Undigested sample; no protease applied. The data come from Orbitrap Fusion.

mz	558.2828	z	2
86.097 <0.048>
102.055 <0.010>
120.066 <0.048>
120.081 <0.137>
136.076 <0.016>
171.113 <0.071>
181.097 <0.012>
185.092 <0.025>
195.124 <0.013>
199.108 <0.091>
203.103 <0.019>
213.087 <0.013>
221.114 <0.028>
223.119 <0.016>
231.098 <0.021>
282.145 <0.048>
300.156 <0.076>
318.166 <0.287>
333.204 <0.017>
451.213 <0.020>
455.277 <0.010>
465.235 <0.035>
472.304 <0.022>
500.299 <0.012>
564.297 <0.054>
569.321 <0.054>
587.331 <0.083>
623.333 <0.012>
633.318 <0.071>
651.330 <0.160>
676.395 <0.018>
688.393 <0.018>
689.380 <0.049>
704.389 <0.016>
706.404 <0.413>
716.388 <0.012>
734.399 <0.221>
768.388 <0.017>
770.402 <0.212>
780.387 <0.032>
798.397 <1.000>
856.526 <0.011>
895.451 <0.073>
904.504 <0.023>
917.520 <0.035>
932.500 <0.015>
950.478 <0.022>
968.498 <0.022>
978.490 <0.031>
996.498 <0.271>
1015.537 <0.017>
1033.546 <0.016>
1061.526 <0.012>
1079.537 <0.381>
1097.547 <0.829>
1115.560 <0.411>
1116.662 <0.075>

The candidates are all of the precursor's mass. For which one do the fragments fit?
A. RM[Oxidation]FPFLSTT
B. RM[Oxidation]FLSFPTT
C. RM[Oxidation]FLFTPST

Candidate B. A count of matched b and y ions gives 5 for A, 10 for B and 4 for C.

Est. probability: 0.99
Annotated peaks:
86.097 L/I immonium
102.055 y1-H2O
120.066 y1
120.081 F immonium
171.113 internal-PT-CO
181.097 internal-PT-H2O
199.108 internal-PT
203.103 y2-H2O
221.114 y2
300.156 y3-H2O
318.166 y3
451.213 b3
465.235 y4
500.299 b4-CH4SO
564.297 b4
587.331 b5-CH4SO
623.333 a5
633.318 b5-H2O
651.330 b5
734.399 b6-CH4SO
770.402 a6
780.387 b6-H2O
798.397 b6
895.451 b7
932.500 b8-CH4SO
968.498 a8
978.490 b8-H2O
996.498 b8
1115.560 precursor